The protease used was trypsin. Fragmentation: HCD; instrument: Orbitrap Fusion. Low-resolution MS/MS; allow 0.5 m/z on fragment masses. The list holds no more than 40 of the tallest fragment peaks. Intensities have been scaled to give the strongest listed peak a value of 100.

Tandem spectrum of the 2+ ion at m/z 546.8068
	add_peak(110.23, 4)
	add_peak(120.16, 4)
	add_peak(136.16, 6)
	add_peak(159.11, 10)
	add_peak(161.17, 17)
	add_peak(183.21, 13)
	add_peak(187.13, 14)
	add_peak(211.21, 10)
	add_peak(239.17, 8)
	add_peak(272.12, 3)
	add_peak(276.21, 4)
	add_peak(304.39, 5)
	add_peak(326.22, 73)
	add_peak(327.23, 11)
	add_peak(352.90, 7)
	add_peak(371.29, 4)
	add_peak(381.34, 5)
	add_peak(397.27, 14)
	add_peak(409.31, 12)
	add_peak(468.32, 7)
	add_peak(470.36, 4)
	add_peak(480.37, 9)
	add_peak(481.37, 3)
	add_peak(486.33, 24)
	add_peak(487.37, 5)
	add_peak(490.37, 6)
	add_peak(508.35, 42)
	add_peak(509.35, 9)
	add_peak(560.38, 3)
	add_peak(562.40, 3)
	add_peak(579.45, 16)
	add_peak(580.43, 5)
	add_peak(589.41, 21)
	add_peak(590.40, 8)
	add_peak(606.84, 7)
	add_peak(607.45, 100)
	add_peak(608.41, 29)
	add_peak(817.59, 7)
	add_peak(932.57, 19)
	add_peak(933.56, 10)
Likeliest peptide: HTGLVVPLDAA 0.99
Cleavages seen: 7 of 10
Neutral mass: 1091.599 Da
Order not fixed by the main ion series: H1-T2, G3-L4
Interpreted peaks:
	add_peak(110.23, 4) ?
	add_peak(120.16, 4) ?
	add_peak(136.16, 6) ?
	add_peak(159.11, 10) ?
	add_peak(161.17, 17) y2
	add_peak(183.21, 13) ?
	add_peak(187.13, 14) ?
	add_peak(211.21, 10) a2
	add_peak(239.17, 8) b2
	add_peak(272.12, 3) ?
	add_peak(276.21, 4) y3
	add_peak(304.39, 5) b6++
	add_peak(326.22, 73) ?
	add_peak(327.23, 11) ?
	add_peak(352.90, 7) b7++
	add_peak(371.29, 4) y4-H2O
	add_peak(381.34, 5) a4
	add_peak(397.27, 14) ?
	add_peak(409.31, 12) b4
	add_peak(468.32, 7) y5-H2O
	add_peak(470.36, 4) ?
	add_peak(480.37, 9) a5
	add_peak(481.37, 3) ?
	add_peak(486.33, 24) y5
	add_peak(487.37, 5) y5 M+1
	add_peak(490.37, 6) b5-H2O
	add_peak(508.35, 42) b5
	add_peak(509.35, 9) b5 M+1
	add_peak(560.38, 3) ?
	add_peak(562.40, 3) ?
	add_peak(579.45, 16) a6
	add_peak(580.43, 5) ?
	add_peak(589.41, 21) b6-H2O
	add_peak(590.40, 8) ?
	add_peak(606.84, 7) ?
	add_peak(607.45, 100) b6
	add_peak(608.41, 29) b6 M+1
	add_peak(817.59, 7) b8
	add_peak(932.57, 19) b9
	add_peak(933.56, 10) b9 M+1